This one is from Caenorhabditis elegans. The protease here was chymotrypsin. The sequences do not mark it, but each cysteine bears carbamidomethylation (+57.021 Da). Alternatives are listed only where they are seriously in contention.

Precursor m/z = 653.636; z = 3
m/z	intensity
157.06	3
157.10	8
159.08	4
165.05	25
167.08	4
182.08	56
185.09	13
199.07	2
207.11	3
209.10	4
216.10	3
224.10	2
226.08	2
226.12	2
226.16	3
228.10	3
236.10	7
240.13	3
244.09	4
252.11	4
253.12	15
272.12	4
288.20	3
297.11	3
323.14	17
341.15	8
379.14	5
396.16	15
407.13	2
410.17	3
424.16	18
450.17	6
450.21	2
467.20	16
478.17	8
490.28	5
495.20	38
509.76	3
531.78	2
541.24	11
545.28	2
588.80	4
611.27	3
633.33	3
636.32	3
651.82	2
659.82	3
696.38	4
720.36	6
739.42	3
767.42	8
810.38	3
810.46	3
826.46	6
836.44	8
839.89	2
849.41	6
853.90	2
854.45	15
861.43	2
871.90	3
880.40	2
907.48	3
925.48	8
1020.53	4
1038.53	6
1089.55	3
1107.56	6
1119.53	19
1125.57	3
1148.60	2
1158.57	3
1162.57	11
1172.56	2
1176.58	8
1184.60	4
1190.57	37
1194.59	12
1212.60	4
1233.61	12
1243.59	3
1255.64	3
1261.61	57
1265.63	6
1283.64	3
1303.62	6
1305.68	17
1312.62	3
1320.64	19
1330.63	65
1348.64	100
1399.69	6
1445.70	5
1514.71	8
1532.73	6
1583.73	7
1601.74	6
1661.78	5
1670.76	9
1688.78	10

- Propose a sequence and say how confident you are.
  1. GDNHAPIRSGNAASPSSSAY, probability 99%

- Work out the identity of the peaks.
  1348.64 (b14), 1330.63 (b14-H2O), 1261.61 (b13), 182.08 (y1), 495.20 (b5), 1190.57 (b12), 1320.64 (a14), 1119.53 (b11), 424.16 (b4), 467.20 (a5), 396.16 (a4), 253.12 (y2), 185.09 (int SP), 1233.61 (a13), 1162.57 (a12), 1688.78 (b18-H2O), 478.17 (b5-NH3), 1514.71 (b16-H2O), 157.10 (int SP-CO), 1601.74 (b17-H2O), 1532.73 (b16), 1445.70 (b15), 252.11 (int NH), 167.08 (int SP-H2O), 209.10 (int HA), 272.12 (int SPS), 159.08 (int AS), 1243.59 (b13-H2O), 810.38 (b17++), 611.27 (y6), 861.43 (b8), 853.90 (b18++), 407.13 (b4-NH3), 880.40 (b19-H2O++), 1172.56 (b12-H2O)

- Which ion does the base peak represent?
  It is b14 at m/z 1348.64: the first 14 residues (GDNHAPIRSGNAAS), charge 1+.

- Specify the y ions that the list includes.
  y1, y2 and y6.